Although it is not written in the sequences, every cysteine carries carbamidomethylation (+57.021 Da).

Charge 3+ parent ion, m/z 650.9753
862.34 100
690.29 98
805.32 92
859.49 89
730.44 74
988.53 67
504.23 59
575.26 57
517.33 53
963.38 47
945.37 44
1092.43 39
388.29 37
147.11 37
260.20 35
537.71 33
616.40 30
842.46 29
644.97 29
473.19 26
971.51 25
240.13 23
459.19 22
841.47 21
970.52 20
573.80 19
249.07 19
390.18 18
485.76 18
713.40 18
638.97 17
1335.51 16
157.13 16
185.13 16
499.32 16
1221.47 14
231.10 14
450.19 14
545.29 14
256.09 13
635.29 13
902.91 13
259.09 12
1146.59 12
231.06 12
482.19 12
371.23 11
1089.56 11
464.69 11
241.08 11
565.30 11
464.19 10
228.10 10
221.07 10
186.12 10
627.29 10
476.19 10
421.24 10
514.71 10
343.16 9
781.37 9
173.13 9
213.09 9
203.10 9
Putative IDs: none found

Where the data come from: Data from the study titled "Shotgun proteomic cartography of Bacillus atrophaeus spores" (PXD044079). Organism: Bacillus atrophaeus ATCC 9372. Conditions of this sample: strain: ATCC 9372; material: spores; extract: SDS-PAGE single band, trypsin digest. Enzyme used for proteolysis: trypsin. The instrument was Q Exactive HF.